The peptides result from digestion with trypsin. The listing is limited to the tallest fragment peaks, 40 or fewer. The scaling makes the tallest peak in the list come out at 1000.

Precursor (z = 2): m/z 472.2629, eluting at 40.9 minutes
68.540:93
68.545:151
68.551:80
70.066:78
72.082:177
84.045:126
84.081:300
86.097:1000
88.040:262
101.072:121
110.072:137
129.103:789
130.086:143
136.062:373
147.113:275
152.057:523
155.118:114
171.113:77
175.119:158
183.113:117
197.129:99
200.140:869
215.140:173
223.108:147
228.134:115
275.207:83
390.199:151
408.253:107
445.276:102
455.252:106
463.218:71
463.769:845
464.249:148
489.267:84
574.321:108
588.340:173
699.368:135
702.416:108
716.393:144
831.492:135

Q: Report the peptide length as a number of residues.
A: 8 residues long.

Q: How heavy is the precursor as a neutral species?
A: With 1.00728 as the proton mass, (m/z − 1.00728) × 2 = 942.511 Da.

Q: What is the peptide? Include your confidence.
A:
  NIQVVNEK, 99%

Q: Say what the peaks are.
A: 72.082 (imm V); 84.045 (imm E-H2O); 84.081 (imm K-NH3); 86.097 (imm L/I); 101.072 (imm Q); 129.103 (y1-H2O); 130.086 (y1-NH3); 147.113 (y1); 200.140 (a2); 228.134 (b2); 390.199 (y3); 489.267 (y4); 588.340 (y5); 699.368 (y6-NH3); 716.393 (y6)

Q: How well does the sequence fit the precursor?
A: Using the theoretical m/z of 472.2640, one obtains an error of -2.3 ppm.

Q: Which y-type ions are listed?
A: y1, y3, y4, y5 and y6.

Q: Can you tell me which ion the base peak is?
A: Identity of m/z 86.097: imm L/I - the immonium ion of leucine or isoleucine.

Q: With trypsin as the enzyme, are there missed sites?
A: No missed cleavages.